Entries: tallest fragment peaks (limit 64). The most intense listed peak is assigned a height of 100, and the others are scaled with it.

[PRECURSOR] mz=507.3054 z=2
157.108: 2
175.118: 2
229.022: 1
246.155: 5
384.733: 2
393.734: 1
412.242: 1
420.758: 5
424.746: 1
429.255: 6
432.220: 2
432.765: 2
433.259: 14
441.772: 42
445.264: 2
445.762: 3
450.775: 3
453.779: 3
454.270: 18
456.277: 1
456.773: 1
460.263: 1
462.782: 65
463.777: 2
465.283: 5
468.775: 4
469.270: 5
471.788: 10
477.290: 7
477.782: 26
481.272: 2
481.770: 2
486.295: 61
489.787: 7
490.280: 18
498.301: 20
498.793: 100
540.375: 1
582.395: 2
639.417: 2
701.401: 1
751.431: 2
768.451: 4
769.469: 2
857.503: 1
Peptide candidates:
1. RRIRGERA (0.90)
2. RRLRGEAR (0.10)
Chemical formula: C40H76N20O11
Explained intensity: 50%
Backbone bonds with an ion: 6 of 7
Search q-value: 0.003
Neutral mass: 1012.596 Da
Stretches of unproven order: I3-R4
Annotation under the best match: 246.155: y(2)+ | 384.733: b(6)++ | 429.255: y(7)++ | 432.220: y(4)+ | 453.779: b(7)-H2O++ | 454.270: b(7)-NH3++ | 462.782: b(7)++ | 498.301: precursor-H2O++ | 498.793: precursor-NH3++ | 582.395: b(4)+ | 639.417: b(5)+ | 701.401: y(6)+ | 751.431: b(6)-NH3+ | 768.451: b(6)+ | 857.503: y(7)+

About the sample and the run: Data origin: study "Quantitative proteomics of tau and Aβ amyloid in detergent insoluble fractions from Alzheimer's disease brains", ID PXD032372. Derived from Homo sapiens. Digested with Lys-N. The mass spectrometer used was Orbitrap Eclipse, with HCD as the fragmentation method.